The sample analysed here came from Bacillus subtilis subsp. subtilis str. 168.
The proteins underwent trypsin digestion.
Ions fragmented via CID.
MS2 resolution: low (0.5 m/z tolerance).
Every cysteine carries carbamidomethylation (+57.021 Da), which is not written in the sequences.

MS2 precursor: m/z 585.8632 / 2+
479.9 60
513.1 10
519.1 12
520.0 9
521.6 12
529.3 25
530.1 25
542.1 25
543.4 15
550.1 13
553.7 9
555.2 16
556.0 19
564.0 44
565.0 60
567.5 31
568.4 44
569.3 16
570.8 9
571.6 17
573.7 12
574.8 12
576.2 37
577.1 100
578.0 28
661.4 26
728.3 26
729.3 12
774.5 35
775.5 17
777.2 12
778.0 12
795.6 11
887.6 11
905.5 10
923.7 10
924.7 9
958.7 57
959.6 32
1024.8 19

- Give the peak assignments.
  y8++ = 479.9 | parent-H2O++ = 577.1 | y5+ = 661.4 | y6+ = 774.5 | y6+ iso1 = 775.5 | b7+ = 795.6 | y7+ = 887.6 | b8+ = 923.7 | y8+ = 958.7 | y8+ iso1 = 959.6 | b9+ = 1024.8

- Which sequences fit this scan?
  1) IVAILREQTK: firm, 99%

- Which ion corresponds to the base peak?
  m/z 577.1 corresponds to parent-H2O++, i.e. the whole peptide after loss of water.

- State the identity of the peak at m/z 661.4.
  m/z 661.4 represents y5+, namely the last 5 residues (REQTK), charge 1+.